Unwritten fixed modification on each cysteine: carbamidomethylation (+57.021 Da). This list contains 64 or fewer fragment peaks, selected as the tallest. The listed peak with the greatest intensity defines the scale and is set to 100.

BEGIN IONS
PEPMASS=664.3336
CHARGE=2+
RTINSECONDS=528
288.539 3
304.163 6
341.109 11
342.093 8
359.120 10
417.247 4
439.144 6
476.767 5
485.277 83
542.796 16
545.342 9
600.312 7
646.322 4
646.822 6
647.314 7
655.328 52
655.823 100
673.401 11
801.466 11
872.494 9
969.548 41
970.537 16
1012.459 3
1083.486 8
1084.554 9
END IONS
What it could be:
- QDDPAQQKLER (99%)
Modifications: none | Formula: C54H90N18O21 | Calculated mass: 1326.6528 Da | Precursor error: -0.1 ppm | Matched intensity: 87% | Order not shown by the fragments: E10-R11
What each peak is: 304.163 y2, 341.109 b3-H2O, 342.093 b3-NH3, 359.120 b3, 417.247 y3, 439.144 b4-NH3, 476.767 y8-NH3(2+), 485.277 y8(2+), 542.796 y9(2+), 545.342 y4, 600.312 y10(2+), 655.328 p-H2O(2+), 655.823 p-NH3(2+), 673.401 y5, 801.466 y6, 872.494 y7, 969.548 y8

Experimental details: Sample species: Myxococcus xanthus. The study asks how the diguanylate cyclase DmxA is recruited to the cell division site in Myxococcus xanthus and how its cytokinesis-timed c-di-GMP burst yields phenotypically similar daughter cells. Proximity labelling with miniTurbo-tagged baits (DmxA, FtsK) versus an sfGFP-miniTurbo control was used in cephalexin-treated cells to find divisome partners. Recorded for this sample: material: cells; treatment: biotin 100 µM and cephalexin 35 µg/ml; time: 4 h; medium: 1% CTT liquid medium; extract: streptavidin enrichment of biotinylated proteins, on-bead tryptic digest. Protease for the digest: trypsin. These are HCD spectra acquired on Orbitrap Exploris 480.